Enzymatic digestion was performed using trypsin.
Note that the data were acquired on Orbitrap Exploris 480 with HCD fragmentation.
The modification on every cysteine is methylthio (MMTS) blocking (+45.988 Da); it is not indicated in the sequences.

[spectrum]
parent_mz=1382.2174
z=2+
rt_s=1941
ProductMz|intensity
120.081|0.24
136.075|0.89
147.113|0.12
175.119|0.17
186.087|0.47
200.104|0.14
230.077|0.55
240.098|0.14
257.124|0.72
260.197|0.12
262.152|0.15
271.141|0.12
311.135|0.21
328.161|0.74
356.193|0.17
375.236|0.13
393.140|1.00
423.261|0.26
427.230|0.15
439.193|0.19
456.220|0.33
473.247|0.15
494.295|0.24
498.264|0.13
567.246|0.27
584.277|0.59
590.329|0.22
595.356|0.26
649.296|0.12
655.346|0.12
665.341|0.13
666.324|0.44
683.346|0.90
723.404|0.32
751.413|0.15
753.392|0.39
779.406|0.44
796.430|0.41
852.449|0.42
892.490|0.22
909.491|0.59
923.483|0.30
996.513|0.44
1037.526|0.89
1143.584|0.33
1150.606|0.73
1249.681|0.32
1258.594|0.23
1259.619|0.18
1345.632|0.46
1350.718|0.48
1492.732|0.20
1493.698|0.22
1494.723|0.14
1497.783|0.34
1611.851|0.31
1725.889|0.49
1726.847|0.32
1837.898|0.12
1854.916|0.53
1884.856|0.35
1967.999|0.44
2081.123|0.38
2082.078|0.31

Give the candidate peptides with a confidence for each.
NAAAQQVLLENNFTVINAEQTAYLK
Certainty: 0.99

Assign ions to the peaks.
120.08 imm F, 136.08 imm Y, 147.11 y1, 186.09 b2, 200.10 AQ internal, 240.10 b3-17, 257.12 b3, 260.20 y2, 271.14 AAQ internal, 311.14 b4-17, 328.16 b4, 356.19 QQV internal, 423.26 y3, 427.23 AQQV internal, 439.19 b5-17, 456.22 b5, 494.30 y4, 567.25 b6-17, 584.28 b6, 665.34 b7-18, 666.32 b7-17, 683.35 b7, 723.40 y6, 779.41 b8-17, 796.43 b8, 852.45 y7, 892.49 b9-17, 923.48 y8, 1037.53 y9, 1150.61 y10, 1249.68 y11, 1350.72 y12, 1497.78 y13, 1611.85 y14, 1725.89 y15, 1837.90 y16-17, 1854.92 y16, 1968.00 y17

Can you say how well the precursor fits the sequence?
The calculated value is m/z 1382.2192, and the resulting error is -1.3 ppm.

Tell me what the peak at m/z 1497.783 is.
Identity of m/z 1497.783: y13 - the last 13 residues (FTVINAEQTAYLK), charge 1+.

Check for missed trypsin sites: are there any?
There are none.

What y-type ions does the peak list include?
y1, y2, y3, y4, y6, y7, y8, y9, y10, y11, y12, y13, y14, y15, y16 and y17.